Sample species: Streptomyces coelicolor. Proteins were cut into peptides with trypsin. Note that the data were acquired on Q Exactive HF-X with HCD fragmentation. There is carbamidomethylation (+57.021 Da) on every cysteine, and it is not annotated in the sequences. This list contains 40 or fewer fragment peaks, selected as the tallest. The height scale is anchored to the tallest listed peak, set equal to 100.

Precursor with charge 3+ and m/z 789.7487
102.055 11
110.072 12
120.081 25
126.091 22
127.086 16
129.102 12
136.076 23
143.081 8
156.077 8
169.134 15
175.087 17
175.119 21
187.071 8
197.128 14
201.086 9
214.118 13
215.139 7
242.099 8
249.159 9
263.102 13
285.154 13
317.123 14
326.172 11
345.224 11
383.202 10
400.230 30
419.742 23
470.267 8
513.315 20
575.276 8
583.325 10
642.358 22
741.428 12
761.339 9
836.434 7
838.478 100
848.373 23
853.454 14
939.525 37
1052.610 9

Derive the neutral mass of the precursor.
2366.224 Da = 3 × (m/z − 1.00728).

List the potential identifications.
  AAAAQK[Acetyl]NGVFDAEITPVEIPQR | 0.99

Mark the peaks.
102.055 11 E immonium
110.072 12 ?
120.081 25 F immonium
126.091 22 K(ac)-NH3 immonium
127.086 16 ?
129.102 12 ?
136.076 23 ?
143.081 8 b(2)
156.077 8 ?
169.134 15 int PV-CO
175.087 17 ?
175.119 21 y(1)
187.071 8 int DA
197.128 14 int PV
201.086 9 int AE
214.118 13 b(3)
215.139 7 int IT
242.099 8 ?
249.159 9 ?
263.102 13 int FD
285.154 13 b(4)
317.123 14 ?
326.172 11 int PVE
345.224 11 ?
383.202 10 y(3)-NH3
400.230 30 y(3)
419.742 23 y(7)^2
470.267 8 y(8)^2
513.315 20 y(4)
575.276 8 ?
583.325 10 b(6)
642.358 22 y(5)
741.428 12 y(6)
761.339 9 ?
836.434 7 b(9)-NH3
838.478 100 y(7)
848.373 23 ?
853.454 14 b(9)
939.525 37 y(8)
1052.610 9 y(9)

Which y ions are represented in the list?
y1, y3, y4, y5, y6, y7, y8 and y9.

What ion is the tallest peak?
Identity of m/z 838.478: y(7) - the last 7 residues (PVEIPQR), charge 1+.